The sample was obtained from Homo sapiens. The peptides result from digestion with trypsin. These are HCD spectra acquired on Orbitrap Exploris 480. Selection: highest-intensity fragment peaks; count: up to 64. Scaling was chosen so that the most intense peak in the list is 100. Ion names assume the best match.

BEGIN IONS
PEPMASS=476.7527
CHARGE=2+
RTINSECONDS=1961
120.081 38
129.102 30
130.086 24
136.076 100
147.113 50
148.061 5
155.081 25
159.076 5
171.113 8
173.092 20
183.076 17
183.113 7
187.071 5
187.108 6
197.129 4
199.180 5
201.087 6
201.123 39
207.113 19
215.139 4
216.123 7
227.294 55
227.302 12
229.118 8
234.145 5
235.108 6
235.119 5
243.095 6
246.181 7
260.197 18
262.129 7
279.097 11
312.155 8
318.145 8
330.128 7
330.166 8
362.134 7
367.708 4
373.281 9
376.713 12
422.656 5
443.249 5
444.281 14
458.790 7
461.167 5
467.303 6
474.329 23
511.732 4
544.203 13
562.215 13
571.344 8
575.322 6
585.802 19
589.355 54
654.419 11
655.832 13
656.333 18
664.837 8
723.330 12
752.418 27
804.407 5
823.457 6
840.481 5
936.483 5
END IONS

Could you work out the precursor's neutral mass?
951.491 Da, from (m/z − 1.00728) × 2.

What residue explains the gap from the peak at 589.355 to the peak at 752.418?
Measured gap 163.063 versus residue mass 163.063: a match to tyrosine (Y).

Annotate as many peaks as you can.
y1 +K 147.113
y2 +I 260.197
y3 +L 373.281
y4 +T 474.329
y5 +D 589.355
y6 +Y 752.418
y6(2+) 376.713
y7 +A 823.457
b2 +EA 201.087
y1-H2O 129.102
y1-NH3 130.086
y5-H2O 571.344
y6-H2O(2+) 367.708
b2-H2O 183.076
b4-H2O 461.167
b5-H2O 562.215
a2 173.092
internal TL-H2O 197.129
internal AY-CO 207.113
internal TL 215.139
internal AY 235.108
internal YD 279.097
internal DTL-H2O 312.155
internal DTL 330.166
internal DTLI 443.249
imm Y 136.076

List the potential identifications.
EAYDTLIK
Confidence in the match: 0.99